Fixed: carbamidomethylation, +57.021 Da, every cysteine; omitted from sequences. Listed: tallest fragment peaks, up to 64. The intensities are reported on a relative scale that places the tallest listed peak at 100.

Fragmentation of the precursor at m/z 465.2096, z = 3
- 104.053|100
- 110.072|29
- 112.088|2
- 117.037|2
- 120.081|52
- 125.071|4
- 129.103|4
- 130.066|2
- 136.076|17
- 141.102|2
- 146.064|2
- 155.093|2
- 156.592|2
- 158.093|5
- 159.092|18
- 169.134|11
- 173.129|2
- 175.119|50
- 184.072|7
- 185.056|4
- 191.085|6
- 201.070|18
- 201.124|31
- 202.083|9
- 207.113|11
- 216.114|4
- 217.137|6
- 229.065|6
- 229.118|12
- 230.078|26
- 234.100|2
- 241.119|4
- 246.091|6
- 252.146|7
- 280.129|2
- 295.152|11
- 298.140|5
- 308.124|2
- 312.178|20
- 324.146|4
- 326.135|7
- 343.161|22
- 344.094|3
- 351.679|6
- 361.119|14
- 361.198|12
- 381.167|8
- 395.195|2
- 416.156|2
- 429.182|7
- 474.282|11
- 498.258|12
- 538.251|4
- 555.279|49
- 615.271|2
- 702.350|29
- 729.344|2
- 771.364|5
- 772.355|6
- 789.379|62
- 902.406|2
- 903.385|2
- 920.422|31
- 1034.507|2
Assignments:
M immonium 104.053
y6 789.379
F immonium 120.081
y1 175.119
y4 555.279
int(DL-CO) 201.124
y7 920.422
H immonium 110.072
y5 702.350
int(ND) 230.078
y5-NH3++ 343.161
y2 312.178
W immonium 159.092
b3 361.119
int(DL) 229.118
y3 498.258
y2-NH3 295.152
int(ND-CO) 202.083
int(GWH) 381.167
b2-NH3 229.065
y6-NH3 772.355
b2 246.091
y5++ 351.679
y6-H2O 771.364
y1-NH3 158.093
y4-NH3 538.251
y3-NH3++ 241.119
int(WH) 324.146
b3-NH3 344.094
R-NH3 immonium 112.088
y6++ 395.195
y2++ 156.592
y7-H2O 902.406
Plausible peptides:
  MNDLMSFGWHR, 99%
Elemental formula: C61H88N18O16S2
Bond coverage: 9 of 10
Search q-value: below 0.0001
Species: Neurospora crassa
Measured neutral mass: 1392.607 Da

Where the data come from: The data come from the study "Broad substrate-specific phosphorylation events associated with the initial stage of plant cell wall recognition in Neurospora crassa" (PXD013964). The sample material stems from Neurospora crassa. Sample details: strain: FGSC 2489; genotype: wild type; medium: Vogel's salts, pre-grown on 2% sucrose; treatment: D-galacturonic acid + L-rhamnose; dose: 1 mM each; time: 2 minute. Digested with trypsin. The experiment used Q Exactive as its mass spectrometer.